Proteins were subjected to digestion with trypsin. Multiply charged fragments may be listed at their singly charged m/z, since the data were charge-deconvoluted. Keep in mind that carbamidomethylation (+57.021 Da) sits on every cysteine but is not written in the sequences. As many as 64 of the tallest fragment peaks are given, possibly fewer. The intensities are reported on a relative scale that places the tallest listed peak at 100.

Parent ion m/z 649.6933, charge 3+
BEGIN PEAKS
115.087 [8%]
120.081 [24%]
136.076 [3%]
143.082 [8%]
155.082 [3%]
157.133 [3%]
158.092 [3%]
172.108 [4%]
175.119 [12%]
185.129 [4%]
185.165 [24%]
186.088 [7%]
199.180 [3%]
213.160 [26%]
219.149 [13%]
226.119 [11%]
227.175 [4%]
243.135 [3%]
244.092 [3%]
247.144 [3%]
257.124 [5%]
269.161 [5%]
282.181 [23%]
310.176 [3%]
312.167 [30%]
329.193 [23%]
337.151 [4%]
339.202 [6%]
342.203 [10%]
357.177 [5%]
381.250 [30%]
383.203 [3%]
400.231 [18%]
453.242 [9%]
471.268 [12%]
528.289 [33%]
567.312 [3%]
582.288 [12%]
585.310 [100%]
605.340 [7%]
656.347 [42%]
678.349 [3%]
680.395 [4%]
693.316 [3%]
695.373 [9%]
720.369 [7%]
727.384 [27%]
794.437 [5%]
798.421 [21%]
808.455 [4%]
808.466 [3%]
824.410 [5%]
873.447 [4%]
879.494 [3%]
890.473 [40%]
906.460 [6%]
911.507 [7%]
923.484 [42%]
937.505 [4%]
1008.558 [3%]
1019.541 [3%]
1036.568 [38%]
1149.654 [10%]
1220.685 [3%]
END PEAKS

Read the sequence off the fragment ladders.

The neutral mass calculated from the precursor m/z 649.6933 and charge 3+ is 1946.058 Da.

y-ion series, C-terminus onward, starting at 19.018 (water plus a proton):
y1 175.119: +156.101 = R
y3 329.193: +154.074 = a gap, perhaps G + P
y4 400.231: +71.038 = A
y5 471.268: +71.037 = A
y6 528.289: +57.021 = G
y7 585.310: +57.021 = G
y8 656.347: +71.037 = A
y9 727.384: +71.037 = A
y10 798.421: +71.037 = A
y11 911.507: +113.086 = L/I
How far from the last y ion to MH+? 1035.56 = a gap, not read here

Starting from a proton (1.007), the b series reads from the N-terminus:
b2 213.160: +212.153 = a gap, perhaps L/I + V
b3 342.203: +129.043 = E
b5 567.312: +225.109 = a gap, perhaps P + Q
b6 680.395: +113.083 = L/I
b7 794.437: +114.042 = N
b8 923.484: +129.047 = E
b9 1036.568: +113.084 = L/I
b10 1149.654: +113.086 = L/I
b11 1220.685: +71.031 = A

So far the sequence reads [gap 212.153]E[gap 225.109]LNELLAAAGGAA[gap 154.074]R, with masses in place of the unread parts. Mass does not tell L from I, so L stands for either.

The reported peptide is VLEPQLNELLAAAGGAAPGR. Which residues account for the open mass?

VL accounts for the 212.153 gap (calc. 212.152).
PQ accounts for the 225.109 gap (calc. 225.111).
PG accounts for the 154.074 gap (calc. 154.074).
The whole peptide comes to 1946.059 Da, against 1946.058 measured.

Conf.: secure
Labelled peaks:
internal-AA-CO: 115.087
internal-AA: 143.082
internal-PG: 155.082
internal-LA-CO: 157.133
y1-NH3+: 158.092
y1+: 175.119
internal-LA: 185.129
a2+: 185.165
internal-AGG: 186.088
internal-LL-CO: 199.180
b2+: 213.160
internal-PQ: 226.119
internal-LL: 227.175
internal-LE: 243.135
internal-NE: 244.092
internal-AAGG: 257.124
y3-NH3+: 312.167
y3+: 329.193
internal-PQL: 339.202
b3+: 342.203
internal-LNE: 357.177
y4-NH3+: 383.203
y4+: 400.231
internal-PQLN: 453.242
y5+: 471.268
y6+: 528.289
b5+: 567.312
internal-PQLNE: 582.288
y7+: 585.310
y8+: 656.347
b6+: 680.395
internal-PQLNEL: 695.373
y9+: 727.384
b7+: 794.437
y10+: 798.421
b8-NH3+: 906.460
y11+: 911.507
b8+: 923.484
b9-NH3+: 1019.541
b9+: 1036.568
b10+: 1149.654
b11+: 1220.685